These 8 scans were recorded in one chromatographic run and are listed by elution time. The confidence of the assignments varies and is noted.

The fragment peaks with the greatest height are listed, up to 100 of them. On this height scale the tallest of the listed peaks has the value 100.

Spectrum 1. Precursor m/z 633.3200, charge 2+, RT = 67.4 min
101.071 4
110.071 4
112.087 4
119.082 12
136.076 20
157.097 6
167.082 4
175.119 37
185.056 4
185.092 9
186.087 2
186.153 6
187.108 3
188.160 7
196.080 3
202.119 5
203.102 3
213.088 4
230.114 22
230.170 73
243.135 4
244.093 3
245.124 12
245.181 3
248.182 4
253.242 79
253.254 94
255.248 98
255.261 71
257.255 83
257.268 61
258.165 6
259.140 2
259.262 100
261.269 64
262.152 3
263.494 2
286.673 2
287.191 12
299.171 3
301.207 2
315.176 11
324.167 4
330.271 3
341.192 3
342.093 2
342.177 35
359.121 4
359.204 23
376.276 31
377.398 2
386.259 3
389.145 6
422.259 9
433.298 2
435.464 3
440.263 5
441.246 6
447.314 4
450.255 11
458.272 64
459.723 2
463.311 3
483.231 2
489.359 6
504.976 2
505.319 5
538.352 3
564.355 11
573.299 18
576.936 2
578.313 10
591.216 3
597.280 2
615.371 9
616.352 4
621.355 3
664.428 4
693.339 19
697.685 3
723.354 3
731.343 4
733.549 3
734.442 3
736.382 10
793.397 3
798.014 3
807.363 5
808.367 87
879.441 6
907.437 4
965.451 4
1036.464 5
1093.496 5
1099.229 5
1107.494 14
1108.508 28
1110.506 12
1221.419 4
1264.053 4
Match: [+229.1629]-GYQN[+0.9840]DVPSR 99%
Modified residues: a TMT 6/10/11-plex tag on the N-terminus and deamidation on N4 | Chemical formula: C51[13C]4H85N14[15N]O19 | Mass error: +0.3 ppm
Assignments: 101.071: Imm-Q, 112.087: Imm-R-NH3, 136.076: Imm-Y, 175.119: y1, 230.170: intact tag, 245.124: y2-NH3, 262.152: y2, 287.191: b1, 341.192: y3-H2O, 342.177: y3-NH3, 359.121: QN[+0.9840]D internal, 359.204: y3, 422.259: a2, 440.263: y4-H2O, 441.246: y4-NH3, 450.255: b2, 458.272: y4, 573.299: y5, 578.313: b3, 693.339: b4, 808.367: b5, 879.441: a6, 907.437: b6

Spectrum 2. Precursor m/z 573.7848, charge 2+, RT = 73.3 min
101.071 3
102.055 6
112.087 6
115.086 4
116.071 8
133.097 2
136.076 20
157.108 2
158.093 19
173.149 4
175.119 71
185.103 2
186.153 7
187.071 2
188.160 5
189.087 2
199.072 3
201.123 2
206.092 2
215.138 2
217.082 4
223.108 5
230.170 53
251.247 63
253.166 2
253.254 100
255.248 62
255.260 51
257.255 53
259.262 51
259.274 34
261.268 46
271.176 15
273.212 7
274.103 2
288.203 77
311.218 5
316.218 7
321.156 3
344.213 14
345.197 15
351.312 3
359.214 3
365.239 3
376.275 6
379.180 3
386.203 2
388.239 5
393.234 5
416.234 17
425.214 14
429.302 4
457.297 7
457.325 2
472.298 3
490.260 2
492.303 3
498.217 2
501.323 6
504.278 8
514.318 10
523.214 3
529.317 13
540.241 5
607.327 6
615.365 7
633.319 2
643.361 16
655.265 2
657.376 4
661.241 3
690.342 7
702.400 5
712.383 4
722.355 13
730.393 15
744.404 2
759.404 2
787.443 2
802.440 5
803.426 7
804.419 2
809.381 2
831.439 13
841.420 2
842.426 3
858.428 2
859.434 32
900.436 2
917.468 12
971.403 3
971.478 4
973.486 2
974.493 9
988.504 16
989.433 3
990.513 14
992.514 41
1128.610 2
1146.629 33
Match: [+229.1629]-YVDDSYR 80%
Assignments: 112.087: Imm-R-NH3, 136.076: Imm-Y, 157.108: y1-H2O, 158.093: y1-NH3, 175.119: y1, 230.170: intact tag, 321.156: y2-NH3, 365.239: a1, 393.234: b1, 425.214: y3, 492.303: b2, 523.214: y4-NH3, 540.241: y4, 607.327: b3, 655.265: y5, 722.355: b4, 809.381: b5

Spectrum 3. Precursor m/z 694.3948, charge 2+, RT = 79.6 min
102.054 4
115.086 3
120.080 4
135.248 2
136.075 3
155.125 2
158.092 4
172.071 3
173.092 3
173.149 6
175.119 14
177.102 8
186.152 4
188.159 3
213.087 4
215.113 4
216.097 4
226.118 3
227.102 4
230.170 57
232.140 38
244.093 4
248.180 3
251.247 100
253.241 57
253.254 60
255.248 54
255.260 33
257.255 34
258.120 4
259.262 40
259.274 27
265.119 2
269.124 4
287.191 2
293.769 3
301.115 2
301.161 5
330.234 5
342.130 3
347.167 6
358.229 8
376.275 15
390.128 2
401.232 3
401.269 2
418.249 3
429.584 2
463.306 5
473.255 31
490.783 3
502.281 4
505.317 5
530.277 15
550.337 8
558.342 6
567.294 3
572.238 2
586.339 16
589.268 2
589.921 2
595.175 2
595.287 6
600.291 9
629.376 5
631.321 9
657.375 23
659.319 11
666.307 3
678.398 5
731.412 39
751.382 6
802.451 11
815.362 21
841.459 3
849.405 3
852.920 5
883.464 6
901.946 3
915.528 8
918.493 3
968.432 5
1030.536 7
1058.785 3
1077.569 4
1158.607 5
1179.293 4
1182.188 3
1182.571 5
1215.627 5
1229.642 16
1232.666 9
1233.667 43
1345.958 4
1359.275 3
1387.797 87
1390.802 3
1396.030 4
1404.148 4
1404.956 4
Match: [+229.1629]-QDLAPEQ[+0.9840]K[+229.1629] 70%
Assignments: 102.054: Imm-E, 230.170: intact tag, 330.234: a1, 358.229: b1, 376.275: y1, 473.255: b2, 505.317: y2, 558.342: a3, 586.339: b3, 629.376: a4, 657.375: b4, 731.412: y4, 802.451: y5, 883.464: b6, 915.528: y6

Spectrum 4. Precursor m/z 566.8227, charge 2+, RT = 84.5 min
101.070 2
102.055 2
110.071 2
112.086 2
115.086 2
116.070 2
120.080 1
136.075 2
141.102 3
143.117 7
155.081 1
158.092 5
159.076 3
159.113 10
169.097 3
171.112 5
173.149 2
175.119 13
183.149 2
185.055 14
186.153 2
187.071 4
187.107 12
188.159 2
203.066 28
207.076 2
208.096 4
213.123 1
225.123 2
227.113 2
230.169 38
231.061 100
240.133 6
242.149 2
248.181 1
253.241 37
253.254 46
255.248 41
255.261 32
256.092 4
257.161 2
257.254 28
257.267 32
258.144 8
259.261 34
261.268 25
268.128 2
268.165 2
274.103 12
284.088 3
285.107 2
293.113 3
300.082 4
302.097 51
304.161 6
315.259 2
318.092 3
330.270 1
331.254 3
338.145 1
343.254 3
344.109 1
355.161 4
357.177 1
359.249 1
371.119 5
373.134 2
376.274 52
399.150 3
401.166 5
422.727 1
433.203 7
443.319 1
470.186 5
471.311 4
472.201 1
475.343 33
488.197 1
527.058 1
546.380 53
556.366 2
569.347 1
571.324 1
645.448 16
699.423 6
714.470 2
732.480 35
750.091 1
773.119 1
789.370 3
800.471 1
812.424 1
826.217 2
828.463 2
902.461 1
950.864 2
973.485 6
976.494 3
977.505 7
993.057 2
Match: DDAVSVAVK[+229.1629] 99%
Modified residues: a TMT 6/10/11-plex tag on K9 | Chemical formula: C46[13C]4H86N11[15N]O17 | Mass error: -2.6 ppm
Assignments: 143.117: AV-CO internal, 159.076: DA-CO internal, 159.113: VS-CO internal, 169.097: VS-H2O internal, 171.112: AV internal, 187.071: DA internal, 187.107: VS internal, 203.066: a2, 230.169: intact tag, 231.061: b2, 240.133: AVS-H2O internal, 258.144: AVS internal, 274.103: a3, 284.088: b3-H2O, 302.097: b3, 359.249: y1-NH3, 376.274: y1, 401.166: b4, 470.186: b5-H2O, 475.343: y2, 488.197: b5, 546.380: y3, 645.448: y4, 714.470: y5-H2O, 732.480: y5

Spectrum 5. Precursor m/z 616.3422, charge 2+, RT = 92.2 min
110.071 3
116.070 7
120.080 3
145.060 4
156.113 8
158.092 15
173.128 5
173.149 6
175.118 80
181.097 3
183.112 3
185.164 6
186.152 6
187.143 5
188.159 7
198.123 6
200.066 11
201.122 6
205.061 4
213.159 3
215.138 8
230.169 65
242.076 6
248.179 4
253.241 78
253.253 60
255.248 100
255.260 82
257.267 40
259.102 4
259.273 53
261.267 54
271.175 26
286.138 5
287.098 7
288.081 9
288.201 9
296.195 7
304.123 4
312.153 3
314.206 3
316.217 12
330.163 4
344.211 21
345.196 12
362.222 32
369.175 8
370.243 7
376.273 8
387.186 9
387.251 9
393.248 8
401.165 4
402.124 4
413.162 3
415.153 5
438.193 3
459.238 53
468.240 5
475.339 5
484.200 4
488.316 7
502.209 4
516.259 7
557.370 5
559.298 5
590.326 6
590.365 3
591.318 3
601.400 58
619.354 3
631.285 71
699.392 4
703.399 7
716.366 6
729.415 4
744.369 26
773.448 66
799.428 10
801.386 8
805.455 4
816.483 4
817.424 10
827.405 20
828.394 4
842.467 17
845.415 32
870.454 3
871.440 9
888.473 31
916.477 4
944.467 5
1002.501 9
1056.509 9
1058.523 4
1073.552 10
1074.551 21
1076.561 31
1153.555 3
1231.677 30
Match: [+229.1629]-NN[+0.9840]GDLTVIR 99%
Modified residues: a TMT 6/10/11-plex tag on the N-terminus and deamidation on N2 | Chemical formula: C49[13C]4H91N14[15N]O18 | Mass error: -5.9 ppm
Assignments: 158.092: y1-NH3, 175.118: y1, 230.169: intact tag, 271.175: y2-NH3, 286.138: GDL internal, 288.081: N[+0.9840]GD internal, 288.201: y2, 296.195: LTV-H2O internal, 312.153: DLT-H2O internal, 314.206: LTV internal, 316.217: a1, 330.163: DLT internal, 344.211: b1, 370.243: y3-NH3, 387.186: GDLT internal, 401.165: N[+0.9840]GDL internal, 459.238: b2, 488.316: y4, 516.259: b3, 601.400: y5, 631.285: b4, 744.369: b5, 773.448: y7, 817.424: a6, 827.405: b6-H2O, 828.394: b6-NH3, 845.415: b6, 871.440: y8-NH3, 888.473: y8, 1231.677: precursor

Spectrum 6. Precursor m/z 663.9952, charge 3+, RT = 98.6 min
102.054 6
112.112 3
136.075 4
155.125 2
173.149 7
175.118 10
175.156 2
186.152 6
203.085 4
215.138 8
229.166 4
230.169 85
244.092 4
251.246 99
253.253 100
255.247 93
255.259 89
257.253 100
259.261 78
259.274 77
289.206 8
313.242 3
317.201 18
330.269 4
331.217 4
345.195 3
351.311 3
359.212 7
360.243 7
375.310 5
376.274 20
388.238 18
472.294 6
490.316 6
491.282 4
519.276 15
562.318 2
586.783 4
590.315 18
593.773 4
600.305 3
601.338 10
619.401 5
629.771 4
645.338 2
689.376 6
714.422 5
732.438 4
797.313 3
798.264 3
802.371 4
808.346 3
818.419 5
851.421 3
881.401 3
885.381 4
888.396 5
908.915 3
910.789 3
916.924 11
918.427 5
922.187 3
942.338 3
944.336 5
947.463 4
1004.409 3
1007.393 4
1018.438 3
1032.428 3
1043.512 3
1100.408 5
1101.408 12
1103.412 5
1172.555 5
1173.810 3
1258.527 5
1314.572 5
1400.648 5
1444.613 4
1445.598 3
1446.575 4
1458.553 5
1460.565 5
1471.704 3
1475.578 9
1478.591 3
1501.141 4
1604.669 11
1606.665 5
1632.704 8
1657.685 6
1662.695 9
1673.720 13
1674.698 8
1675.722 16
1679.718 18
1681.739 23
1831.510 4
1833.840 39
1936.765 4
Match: [+229.1629]-SAMAVEESSDEINK[+229.1629] + a sodium ion in place of a proton (+21.982 Da) (site open) 40%
Assignments: 102.054: Imm-E, 230.169: intact tag, 289.206: a1, 317.201: b1, 360.243: a2, 376.274: y1, 388.238: b2, 490.316: y2, 491.282: a3, 519.276: b3, 562.318: a4, 586.783: y8^2, 590.315: b4, 689.376: b5, 714.422: y4-H2O, 732.438: y4, 818.419: b6, 947.463: b7, 1043.512: y7, 1172.555: y8, 1258.527: b10, 1400.648: y10, 1471.704: y11

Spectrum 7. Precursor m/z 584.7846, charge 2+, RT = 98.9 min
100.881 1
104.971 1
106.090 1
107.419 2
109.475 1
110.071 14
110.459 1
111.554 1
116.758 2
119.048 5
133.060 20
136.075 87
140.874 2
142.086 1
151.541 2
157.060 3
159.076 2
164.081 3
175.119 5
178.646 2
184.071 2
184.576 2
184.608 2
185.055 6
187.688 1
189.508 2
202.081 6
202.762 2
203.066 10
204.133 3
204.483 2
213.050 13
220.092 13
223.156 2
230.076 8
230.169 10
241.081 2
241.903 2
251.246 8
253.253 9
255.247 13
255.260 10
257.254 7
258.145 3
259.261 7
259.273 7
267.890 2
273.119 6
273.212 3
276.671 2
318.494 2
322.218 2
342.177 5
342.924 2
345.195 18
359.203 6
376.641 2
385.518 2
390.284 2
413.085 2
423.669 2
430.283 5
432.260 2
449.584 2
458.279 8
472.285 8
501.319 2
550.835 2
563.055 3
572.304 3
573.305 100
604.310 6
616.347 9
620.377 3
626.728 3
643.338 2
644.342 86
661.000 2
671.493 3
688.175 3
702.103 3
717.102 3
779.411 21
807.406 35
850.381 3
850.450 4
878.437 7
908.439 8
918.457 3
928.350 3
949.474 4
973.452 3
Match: [+229.1629]-DIDAYAASN 99%
Modified residues: a TMT 6/10/11-plex tag on the N-terminus | Chemical formula: C47[13C]4H78N11[15N]O19 | Mass error: -5.5 ppm
Assignments: 133.060: y1, 136.075: Imm-Y, 159.076: AS internal, 202.081: y2-H2O, 203.066: y2-NH3, 220.092: y2, 230.169: intact tag, 273.119: y3-H2O, 345.195: b1, 430.283: a2, 458.279: b2, 573.305: b3, 616.347: a4, 644.342: b4, 779.411: a5, 807.406: b5, 850.450: a6, 878.437: b6, 949.474: b7

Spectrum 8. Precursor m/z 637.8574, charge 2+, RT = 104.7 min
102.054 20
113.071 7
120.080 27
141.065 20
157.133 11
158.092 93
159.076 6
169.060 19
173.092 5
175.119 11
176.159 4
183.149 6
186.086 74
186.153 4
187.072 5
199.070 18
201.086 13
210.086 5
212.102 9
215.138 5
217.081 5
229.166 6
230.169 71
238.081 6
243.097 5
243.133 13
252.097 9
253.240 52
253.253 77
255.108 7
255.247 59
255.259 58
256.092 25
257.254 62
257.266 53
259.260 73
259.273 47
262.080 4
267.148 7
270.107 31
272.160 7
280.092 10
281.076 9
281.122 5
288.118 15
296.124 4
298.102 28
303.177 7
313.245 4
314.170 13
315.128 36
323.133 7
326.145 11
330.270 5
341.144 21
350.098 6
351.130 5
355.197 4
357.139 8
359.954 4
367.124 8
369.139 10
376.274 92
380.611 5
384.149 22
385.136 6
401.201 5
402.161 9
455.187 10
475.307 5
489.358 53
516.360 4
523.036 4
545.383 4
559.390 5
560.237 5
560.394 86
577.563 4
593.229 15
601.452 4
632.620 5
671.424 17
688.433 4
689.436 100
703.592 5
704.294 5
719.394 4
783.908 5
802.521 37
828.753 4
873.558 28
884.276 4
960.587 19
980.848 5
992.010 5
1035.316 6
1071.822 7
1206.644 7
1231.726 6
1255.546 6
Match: NAESAIEALK[+229.1629] 99%
Modified residues: a TMT 6/10/11-plex tag on K10 | Chemical formula: C52[13C]4H96N13[15N]O19 | Mass error: -6.1 ppm
Assignments: 102.054: Imm-E, 158.092: a2, 169.060: b2-NH3, 186.086: b2, 230.169: intact tag, 270.107: AES-H2O internal, 272.160: SAI internal, 288.118: AES internal, 298.102: b3-NH3, 314.170: AIE internal, 315.128: b3, 376.274: y1, 384.149: b4-H2O, 385.136: b4-NH3, 401.201: ESAI internal, 402.161: b4, 455.187: b5-H2O, 489.358: y2, 560.394: y3, 671.424: y4-H2O, 689.436: y4, 802.521: y5, 873.558: y6, 960.587: y7

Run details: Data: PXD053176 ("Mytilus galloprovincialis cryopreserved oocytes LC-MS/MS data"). The origin of the sample is Mytilus galloprovincialis. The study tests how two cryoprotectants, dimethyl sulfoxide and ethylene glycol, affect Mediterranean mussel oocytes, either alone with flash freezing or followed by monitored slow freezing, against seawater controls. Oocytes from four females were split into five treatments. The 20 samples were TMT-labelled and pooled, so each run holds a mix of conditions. Sample details: material: oocytes; multiplexed conditions: seawater control, DMSO 1.5 M, ethylene glycol 1.5 M, each cryoprotectant with flash freezing or monitored slow freezing; fraction: 1. Protease for the digest: trypsin. Instrument: LTQ Orbitrap Elite.